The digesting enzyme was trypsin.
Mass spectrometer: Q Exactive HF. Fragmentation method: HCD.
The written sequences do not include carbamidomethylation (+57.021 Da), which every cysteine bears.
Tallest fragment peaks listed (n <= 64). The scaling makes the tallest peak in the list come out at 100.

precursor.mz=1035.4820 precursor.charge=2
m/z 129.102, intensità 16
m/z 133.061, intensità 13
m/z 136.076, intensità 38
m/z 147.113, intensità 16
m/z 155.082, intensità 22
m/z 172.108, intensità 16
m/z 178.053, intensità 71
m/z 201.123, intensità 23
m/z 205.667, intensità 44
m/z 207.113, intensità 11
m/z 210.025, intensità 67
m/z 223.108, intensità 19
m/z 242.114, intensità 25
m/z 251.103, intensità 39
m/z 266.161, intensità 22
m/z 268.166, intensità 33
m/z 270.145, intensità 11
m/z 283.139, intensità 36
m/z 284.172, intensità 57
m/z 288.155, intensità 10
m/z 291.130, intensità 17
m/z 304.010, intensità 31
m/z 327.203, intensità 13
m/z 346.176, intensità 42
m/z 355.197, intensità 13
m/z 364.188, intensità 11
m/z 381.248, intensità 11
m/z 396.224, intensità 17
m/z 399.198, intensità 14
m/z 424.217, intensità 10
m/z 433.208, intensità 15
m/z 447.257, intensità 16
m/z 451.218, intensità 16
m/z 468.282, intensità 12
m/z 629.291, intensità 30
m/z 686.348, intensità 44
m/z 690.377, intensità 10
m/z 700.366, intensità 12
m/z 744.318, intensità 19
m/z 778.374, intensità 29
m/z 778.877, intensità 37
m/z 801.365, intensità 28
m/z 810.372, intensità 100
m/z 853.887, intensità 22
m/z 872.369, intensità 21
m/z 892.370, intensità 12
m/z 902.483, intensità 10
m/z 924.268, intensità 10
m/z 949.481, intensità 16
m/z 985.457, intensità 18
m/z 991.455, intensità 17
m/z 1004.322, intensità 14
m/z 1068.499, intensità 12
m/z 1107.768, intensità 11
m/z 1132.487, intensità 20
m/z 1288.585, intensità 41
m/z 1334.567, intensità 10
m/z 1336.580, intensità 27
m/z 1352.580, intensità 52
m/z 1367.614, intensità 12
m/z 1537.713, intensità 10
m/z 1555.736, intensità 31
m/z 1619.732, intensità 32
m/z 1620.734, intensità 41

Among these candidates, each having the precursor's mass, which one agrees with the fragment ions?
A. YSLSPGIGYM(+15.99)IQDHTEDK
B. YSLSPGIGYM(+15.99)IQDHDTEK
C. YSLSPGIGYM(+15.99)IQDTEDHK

C, that is, YSLSPGIGYM(+15.99)IQDTEDHK.

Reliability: 0.99
Matched peaks: y1-H2O at 129.102, imm. Y at 136.076, y1 at 147.113, internal PG at 155.082, internal SL at 201.123, a2 at 223.108, internal SPG at 242.114, b2 at 251.103, y2-H2O at 266.161, internal PGI at 268.166, internal SLS-H2O at 270.145, y2 at 284.172, internal SLS at 288.155, b3-H2O at 346.176, internal LSPG at 355.197, b3 at 364.188, y3 at 399.198, b4-H2O at 433.208, b4 at 451.218, y5 at 629.291, b7-H2O at 700.366, y6 at 744.318, y14-CH4SO²⁺ at 778.374, y14-CH4SO²⁺ M+1 at 778.877, y14-H2O²⁺ at 801.365, y14²⁺ at 810.372, y15²⁺ at 853.887, y7 at 872.369, y8 at 985.457, y9-CH4SO at 1068.499, y9 at 1132.487, y11-CH4SO at 1288.585, y11-H2O at 1334.567, y11 at 1352.580, y14-CH4SO at 1555.736, y14 at 1619.732, y14 M+1 at 1620.734